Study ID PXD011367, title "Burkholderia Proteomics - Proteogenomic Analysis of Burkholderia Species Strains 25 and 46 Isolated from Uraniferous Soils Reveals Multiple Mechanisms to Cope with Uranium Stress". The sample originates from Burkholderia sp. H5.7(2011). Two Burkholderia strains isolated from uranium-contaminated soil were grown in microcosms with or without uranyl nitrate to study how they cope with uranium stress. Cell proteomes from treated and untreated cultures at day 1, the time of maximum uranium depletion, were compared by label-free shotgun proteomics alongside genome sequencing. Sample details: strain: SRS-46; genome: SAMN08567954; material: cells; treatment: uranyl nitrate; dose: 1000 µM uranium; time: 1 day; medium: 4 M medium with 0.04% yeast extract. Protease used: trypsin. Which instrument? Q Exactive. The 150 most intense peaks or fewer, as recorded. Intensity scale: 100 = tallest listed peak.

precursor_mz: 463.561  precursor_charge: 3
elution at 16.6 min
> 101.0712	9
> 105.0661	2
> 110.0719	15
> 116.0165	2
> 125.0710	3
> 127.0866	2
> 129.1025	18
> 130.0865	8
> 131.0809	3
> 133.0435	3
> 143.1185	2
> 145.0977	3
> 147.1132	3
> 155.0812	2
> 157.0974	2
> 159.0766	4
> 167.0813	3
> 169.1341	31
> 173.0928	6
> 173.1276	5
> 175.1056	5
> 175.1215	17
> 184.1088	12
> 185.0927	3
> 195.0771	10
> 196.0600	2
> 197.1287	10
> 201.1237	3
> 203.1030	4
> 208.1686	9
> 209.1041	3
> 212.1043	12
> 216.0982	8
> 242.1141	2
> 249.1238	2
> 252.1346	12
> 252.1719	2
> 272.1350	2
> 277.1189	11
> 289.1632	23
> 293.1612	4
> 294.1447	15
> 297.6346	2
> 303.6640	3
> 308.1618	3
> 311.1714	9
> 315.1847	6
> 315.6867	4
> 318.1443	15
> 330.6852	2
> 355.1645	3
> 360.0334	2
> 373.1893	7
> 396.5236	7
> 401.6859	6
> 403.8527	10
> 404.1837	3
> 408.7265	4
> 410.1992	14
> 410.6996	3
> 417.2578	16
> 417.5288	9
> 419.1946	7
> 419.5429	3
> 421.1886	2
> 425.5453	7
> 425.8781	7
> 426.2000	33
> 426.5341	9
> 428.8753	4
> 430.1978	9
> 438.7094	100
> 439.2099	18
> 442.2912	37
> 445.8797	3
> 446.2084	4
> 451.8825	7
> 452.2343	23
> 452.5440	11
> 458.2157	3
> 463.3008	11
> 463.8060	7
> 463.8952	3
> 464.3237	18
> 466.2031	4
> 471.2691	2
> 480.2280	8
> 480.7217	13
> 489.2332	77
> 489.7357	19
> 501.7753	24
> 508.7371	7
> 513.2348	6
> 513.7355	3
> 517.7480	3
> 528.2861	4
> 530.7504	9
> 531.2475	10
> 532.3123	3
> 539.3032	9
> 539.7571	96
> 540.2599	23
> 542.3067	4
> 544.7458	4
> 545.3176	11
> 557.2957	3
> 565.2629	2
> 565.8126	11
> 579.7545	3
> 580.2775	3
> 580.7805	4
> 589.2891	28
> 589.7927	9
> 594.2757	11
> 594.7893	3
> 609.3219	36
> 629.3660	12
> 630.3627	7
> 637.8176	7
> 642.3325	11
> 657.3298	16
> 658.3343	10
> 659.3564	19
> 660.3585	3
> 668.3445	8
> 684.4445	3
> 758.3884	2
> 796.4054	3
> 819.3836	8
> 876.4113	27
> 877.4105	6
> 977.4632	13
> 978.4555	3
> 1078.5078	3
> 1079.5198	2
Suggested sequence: NPVTTGC[+57.0215]NQKNR (very high)
Modifications: carbamidomethylation on C7
Elemental formula: C54H93N21O20S
Calculated monoisotopic mass: 1387.6626 Da
Explained intensity: 56%
Backbone bonds with an ion: 11 of 11
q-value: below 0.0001
Measured neutral mass: 1387.661 Da
Peak identities: {"175.1215": "y1", "289.1632": "y2", "417.2578": "y3", "545.3176": "y4", "659.3564": "y5", "819.3836": "y6", "410.1992": "y6 2+", "876.4113": "y7", "438.7094": "y7 2+", "977.4632": "y8", "489.2332": "y8 2+", "1078.5078": "y9", "539.7571": "y9 2+", "589.2891": "y10 2+", "637.8176": "y11 2+", "425.5453": "y11 3+", "212.1043": "b2", "311.1714": "b3", "272.1350": "y2-NH3", "528.2861": "y4-NH3", "642.3325": "y5-NH3", "401.6859": "y6-NH3 2+", "430.1978": "y7-NH3 2+", "480.2280": "y8-H2O 2+", "480.7217": "y8-NH3 2+", "530.7504": "y9-H2O 2+", "531.2475": "y9-NH3 2+", "580.7805": "y10-NH3 2+", "195.0771": "b2-NH3", "293.1612": "b3-H2O", "294.1447": "b3-NH3", "184.1088": "a2", "131.0809": "int. TG-CO", "159.0766": "int. TG", "169.1341": "int. PV-CO", "173.1276": "int. VT-CO", "185.0927": "int. TT-H2O", "197.1287": "int. PV", "201.1237": "int. VT", "203.1030": "int. TT", "101.0712": "imm(Q)", "133.0435": "imm(C(cam))", "410.6996": "y6 2+ isotope", "425.8781": "y11 3+ isotope", "439.2099": "y7 2+ isotope", "489.7357": "y8 2+ isotope", "540.2599": "y9 2+ isotope", "589.7927": "y10 2+ isotope", "660.3585": "y5 isotope", "877.4105": "y7 isotope", "1079.5198": "y9 isotope"}